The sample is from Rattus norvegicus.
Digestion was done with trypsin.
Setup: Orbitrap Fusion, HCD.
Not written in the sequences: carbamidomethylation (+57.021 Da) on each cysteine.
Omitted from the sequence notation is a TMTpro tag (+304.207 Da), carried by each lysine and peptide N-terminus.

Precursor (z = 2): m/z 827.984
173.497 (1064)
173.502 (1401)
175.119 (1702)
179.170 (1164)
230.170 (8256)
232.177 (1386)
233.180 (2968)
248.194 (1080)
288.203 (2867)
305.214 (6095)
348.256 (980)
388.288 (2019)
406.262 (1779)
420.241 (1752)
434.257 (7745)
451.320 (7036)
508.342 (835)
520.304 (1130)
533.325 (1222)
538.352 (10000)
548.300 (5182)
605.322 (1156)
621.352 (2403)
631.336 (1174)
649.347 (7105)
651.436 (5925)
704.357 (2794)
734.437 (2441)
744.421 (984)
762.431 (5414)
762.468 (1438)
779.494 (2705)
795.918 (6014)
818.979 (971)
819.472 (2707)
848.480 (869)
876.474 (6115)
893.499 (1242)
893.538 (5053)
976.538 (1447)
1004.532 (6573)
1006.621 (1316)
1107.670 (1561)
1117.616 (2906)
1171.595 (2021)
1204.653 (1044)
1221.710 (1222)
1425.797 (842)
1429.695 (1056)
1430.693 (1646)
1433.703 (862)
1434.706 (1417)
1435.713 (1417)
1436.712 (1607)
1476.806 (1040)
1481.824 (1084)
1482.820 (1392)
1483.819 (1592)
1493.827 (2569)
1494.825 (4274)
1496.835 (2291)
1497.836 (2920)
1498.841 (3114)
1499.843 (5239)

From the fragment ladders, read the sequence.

The precursor appears at m/z 827.984 with charge 2+; its neutral mass is 1653.953 Da.

y ions: C-terminus first, starting mass water plus a proton (19.018):
y1 451.320: +432.302 = K(+304.21)
y2 538.352: +87.032 = S
y3 651.436: +113.084 = L/I
y4 779.494: +128.058 = Q
y5 893.538: +114.044 = N
y6 1006.621: +113.083 = L/I
y7 1107.670: +101.049 = T
y8 1221.710: +114.040 = N
Remainder from the last y ion to MH+: 433.25 = E with the terminal +304.21

The b ions, taken from the N-terminus, build up from a proton (1.007):
b1 434.257: +433.250 = E with the terminal +304.21
b2 548.300: +114.043 = N
b3 649.347: +101.047 = T
b4 762.431: +113.084 = L/I
b5 876.474: +114.043 = N
b6 1004.532: +128.058 = Q
b7 1117.616: +113.084 = L/I
b8 1204.653: +87.037 = S
From the final b ion to the whole peptide (MH+ minus water): 432.30 = K(+304.21)

The matching peptide is ENTLNQLSK; 1653.955 Da is its calculated mass. The masses do not tell L from I, so that choice is not read from the ladders.

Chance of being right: 0.99
Assigned peaks: y1 +K = 451.320; y2 +S = 538.352; y3 +L = 651.436; y4 +Q = 779.494; y5 +N = 893.538; y6 +L = 1006.621; y7 +T = 1107.670; y8 +N = 1221.710; b1 +E = 434.257; b2 +N = 548.300; b3 +T = 649.347; b4 +L = 762.431; b5 +N = 876.474; b6 +Q = 1004.532; b7 +L = 1117.616; b8 +S = 1204.653; y4-NH3 = 762.468; b3-H2O = 631.336; b4-H2O = 744.421; a1 = 406.262; a2 = 520.304; a3 = 621.352; a4 = 734.437; a5 = 848.480; a6 = 976.538; precursor-H2O²⁺ = 818.979; precursor-NH3²⁺ = 819.472; whole tag = 305.214